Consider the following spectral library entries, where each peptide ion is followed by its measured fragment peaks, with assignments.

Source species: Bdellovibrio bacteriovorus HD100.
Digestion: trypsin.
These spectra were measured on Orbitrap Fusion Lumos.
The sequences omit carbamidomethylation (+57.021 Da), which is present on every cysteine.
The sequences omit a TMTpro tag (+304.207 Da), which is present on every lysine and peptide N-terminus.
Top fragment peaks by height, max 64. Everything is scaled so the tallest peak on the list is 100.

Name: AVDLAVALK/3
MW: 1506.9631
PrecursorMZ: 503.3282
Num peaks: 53
149.044 11
167.055 19
211.144 3
221.084 3
226.822 13
233.181 4
239.094 8
243.380 2
281.051 13
282.705 4 y2^2
295.678 4
299.061 83
305.213 7 whole tag
309.195 3
341.019 4
344.976 30
352.219 13
359.028 15
376.251 12 b1
387.737 13
388.289 4
404.280 2
415.036 28
418.298 3
434.255 2
450.317 5
451.319 87 y1
475.316 9 b2
477.022 2
489.336 2
547.341 2
548.378 1
563.403 3
564.404 61 y2
589.345 4
590.346 100 b3
616.361 5
634.375 8
634.433 2
635.440 39 y3
674.416 7
675.434 4 a4
677.488 3
702.427 3
703.430 73 b4
715.427 2
733.441 4
734.510 7 y4
746.471 5 a5
773.465 4
774.467 100 b5
873.536 7 b6
944.577 3 b7
Probability: 99%